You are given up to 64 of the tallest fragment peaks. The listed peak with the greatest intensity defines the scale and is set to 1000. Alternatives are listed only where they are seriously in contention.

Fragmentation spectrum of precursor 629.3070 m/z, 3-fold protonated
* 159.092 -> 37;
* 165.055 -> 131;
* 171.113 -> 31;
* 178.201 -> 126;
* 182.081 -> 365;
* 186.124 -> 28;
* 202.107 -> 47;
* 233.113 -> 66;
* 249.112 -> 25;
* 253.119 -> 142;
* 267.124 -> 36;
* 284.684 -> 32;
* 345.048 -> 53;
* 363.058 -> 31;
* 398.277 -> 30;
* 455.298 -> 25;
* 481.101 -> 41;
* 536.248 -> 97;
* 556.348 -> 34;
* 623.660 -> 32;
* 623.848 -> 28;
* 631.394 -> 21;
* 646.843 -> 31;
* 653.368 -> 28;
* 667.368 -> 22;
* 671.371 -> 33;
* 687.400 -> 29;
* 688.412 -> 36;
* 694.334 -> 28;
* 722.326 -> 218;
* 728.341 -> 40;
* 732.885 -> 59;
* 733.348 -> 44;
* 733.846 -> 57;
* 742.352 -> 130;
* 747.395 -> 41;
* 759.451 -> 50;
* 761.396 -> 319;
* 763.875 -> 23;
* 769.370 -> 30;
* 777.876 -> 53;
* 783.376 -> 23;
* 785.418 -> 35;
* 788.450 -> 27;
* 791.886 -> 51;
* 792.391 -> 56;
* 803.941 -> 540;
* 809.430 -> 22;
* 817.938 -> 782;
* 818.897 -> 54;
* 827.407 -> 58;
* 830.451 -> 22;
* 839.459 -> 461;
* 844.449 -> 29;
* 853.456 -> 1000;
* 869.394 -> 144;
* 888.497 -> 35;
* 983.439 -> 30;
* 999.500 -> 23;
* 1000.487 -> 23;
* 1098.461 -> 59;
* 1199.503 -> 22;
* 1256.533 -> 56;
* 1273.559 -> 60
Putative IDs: {"RESYWFNDTGKVVAVD": "99%"}
Modified residues: none
Elemental formula: C85H124N22O27
Calculated monoisotopic mass: 1884.9006 Da
Precursor mass error: -0.8 ppm
Cleavages seen: 10 of 15
Order not fixed by the main ion series: R1-Y4, K11-V12, V15-D16
Assignments: 159.09 -> Imm-W, 233.11 -> y2, 536.25 -> b4, 687.40 -> y7, 694.33 -> a5, 722.33 -> b5, 733.35 -> b12-H2O(2+), 733.85 -> b12-NH3(2+), 742.35 -> b12(2+), 783.38 -> b13-NH3(2+), 788.45 -> y8, 791.89 -> b13(2+), 792.39 -> b13(2+) 13C, 818.90 -> b14-NH3(2+), 827.41 -> b14(2+), 869.39 -> b6, 983.44 -> b7, 1000.49 -> y10-NH3, 1098.46 -> b8, 1199.50 -> b9, 1256.53 -> b10
Probably co-isolated: VRVYLGAETTRSMGLAY (3+), giving 182.08 -> y1, 253.12 -> y2, 631.39 -> b5, 688.41 -> b6, 759.45 -> b7, 888.50 -> b8

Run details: The sample was sourced from Physcomitrium patens. Digestion: none; peptides measured without protease treatment. Recorded with HCD fragmentation (instrument: Q Exactive HF).